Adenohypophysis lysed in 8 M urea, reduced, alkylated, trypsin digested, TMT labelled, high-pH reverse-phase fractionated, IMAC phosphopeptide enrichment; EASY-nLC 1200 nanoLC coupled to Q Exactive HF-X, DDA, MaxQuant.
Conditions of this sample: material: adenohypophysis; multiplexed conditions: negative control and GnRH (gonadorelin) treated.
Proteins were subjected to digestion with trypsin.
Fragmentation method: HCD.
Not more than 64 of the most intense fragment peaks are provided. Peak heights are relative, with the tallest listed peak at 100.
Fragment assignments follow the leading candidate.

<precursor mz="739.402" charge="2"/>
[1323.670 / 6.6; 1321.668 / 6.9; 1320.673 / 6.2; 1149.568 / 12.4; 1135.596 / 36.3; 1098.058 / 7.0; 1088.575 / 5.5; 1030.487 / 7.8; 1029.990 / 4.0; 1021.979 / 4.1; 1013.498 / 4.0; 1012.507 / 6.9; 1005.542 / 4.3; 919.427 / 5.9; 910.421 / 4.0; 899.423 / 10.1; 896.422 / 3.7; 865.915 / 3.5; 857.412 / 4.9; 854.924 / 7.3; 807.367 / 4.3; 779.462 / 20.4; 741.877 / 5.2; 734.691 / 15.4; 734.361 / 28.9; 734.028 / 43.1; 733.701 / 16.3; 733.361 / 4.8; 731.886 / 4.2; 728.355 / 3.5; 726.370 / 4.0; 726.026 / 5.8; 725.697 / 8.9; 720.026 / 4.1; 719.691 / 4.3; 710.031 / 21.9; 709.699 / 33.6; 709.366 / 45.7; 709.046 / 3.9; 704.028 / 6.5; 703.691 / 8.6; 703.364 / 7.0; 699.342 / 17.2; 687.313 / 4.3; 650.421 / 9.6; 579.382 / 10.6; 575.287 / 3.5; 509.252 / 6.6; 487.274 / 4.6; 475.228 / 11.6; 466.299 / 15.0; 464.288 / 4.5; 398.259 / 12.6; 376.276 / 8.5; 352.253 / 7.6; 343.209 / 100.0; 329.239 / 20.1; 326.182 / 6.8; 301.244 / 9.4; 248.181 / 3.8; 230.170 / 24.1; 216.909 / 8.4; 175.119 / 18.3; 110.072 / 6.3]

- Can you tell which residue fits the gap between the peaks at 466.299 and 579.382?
  The match is leucine or isoleucine (L/I): gap 113.083, residue mass 113.084.

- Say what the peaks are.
  175.119 = y_1 +R; 343.209 = y_3 +PA; 699.342 = y_7; 899.423 = y_9 +AE; 1012.507 = y_10 +L; 1149.568 = y_11 +H; 575.287 = y_11^2; 329.239 = b_1 +(tmt)-V; 466.299 = b_2 +H; 579.382 = b_3 +L; 650.421 = b_4 +A; 779.462 = b_5 +E; 1135.596 = b_9; 326.182 = y_3-17; 301.244 = a_1; 110.072 = immonium H; 230.170 = tag ion

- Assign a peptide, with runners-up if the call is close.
  (tmt)-VHLAEPSGDPAR
Posterior probability: 0.99